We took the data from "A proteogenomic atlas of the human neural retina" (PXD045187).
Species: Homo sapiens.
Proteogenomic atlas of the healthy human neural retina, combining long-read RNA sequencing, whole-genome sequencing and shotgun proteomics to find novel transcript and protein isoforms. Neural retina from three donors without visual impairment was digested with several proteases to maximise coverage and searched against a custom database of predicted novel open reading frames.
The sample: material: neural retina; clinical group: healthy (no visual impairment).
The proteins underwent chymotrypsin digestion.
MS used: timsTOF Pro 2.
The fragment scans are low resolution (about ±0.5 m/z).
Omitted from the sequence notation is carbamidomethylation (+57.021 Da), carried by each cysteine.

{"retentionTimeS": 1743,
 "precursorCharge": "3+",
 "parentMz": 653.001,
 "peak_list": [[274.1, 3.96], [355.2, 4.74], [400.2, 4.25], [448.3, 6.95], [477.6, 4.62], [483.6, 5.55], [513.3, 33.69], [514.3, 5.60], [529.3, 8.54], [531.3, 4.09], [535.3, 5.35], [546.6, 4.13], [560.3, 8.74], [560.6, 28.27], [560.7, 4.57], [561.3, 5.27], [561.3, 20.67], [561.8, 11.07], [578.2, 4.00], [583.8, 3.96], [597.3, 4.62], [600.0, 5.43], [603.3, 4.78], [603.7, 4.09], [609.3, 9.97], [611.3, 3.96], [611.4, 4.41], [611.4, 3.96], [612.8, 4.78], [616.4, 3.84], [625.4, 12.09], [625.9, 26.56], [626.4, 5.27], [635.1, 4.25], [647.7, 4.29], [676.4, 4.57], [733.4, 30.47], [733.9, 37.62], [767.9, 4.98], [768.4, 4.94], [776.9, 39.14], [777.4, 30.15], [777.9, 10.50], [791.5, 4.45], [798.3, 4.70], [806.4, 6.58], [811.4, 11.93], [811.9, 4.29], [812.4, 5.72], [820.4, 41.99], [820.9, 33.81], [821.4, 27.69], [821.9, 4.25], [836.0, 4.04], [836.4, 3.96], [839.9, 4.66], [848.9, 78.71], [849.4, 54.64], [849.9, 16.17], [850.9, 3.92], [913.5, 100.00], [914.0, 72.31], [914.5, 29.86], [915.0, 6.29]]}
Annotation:
836.4	y9
513.3	b5
561.3	b10++
625.4	b12++ +GA
733.4	b14++ +TD
776.9	b15++ +S
820.4	b16++ +S
848.9	b17++ +G
913.5	b18++ +E
811.4	b16-H2O++
514.3	b5 M+1
Best candidate: ARGLDPERIIGATDSSGEL
Chance of being right: 0.99
Cleavages seen: 8 of 18
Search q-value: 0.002
Observed mass: 1955.981 Da
Stretches of unproven order: A1-D5, P6-I10, G11-A12, T13-D14